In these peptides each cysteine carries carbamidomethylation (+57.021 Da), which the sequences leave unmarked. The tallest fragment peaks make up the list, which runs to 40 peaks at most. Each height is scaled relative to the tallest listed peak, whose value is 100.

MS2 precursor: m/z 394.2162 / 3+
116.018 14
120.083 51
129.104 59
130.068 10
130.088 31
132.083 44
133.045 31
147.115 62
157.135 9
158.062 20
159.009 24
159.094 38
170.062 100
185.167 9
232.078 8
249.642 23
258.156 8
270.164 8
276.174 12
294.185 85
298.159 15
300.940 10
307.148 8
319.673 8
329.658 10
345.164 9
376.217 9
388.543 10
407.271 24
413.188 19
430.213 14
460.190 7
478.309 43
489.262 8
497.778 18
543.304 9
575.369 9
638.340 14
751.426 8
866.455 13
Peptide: WKDICAIFK
Est. probability: 0.99
Modified residues: only the fixed ones
Theoretical neutral mass: 1179.6111 Da
Explained intensity: 66%
Bond coverage: 8 of 8
Species: Carnobacterium maltaromaticum
Order not fixed by the main ion series: none
Peaks accounted for: F immonium (120.08); y1-H2O (129.10); y1-NH3 (130.09); C(cam) immonium (133.05); y1 (147.12); W immonium (159.09); internal CA (232.08); y2-H2O (276.17); y2 (294.19); b2-NH3 (298.16); y5^2+ (319.67); internal ICA (345.16); y6^2+ (376.22); prec-NH3^3+ (388.54); y3 (407.27); b3-NH3 (413.19); b3 (430.21); internal DICA (460.19); y4 (478.31); y8-NH3^2+ (489.26); y8^2+ (497.78); b4 (543.30); y5 (638.34); y6 (751.43); y7 (866.46)

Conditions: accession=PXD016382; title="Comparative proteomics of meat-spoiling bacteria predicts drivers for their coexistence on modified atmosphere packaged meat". The peptides come from proteins digested with trypsin. Setup: Q Exactive HF-X, HCD.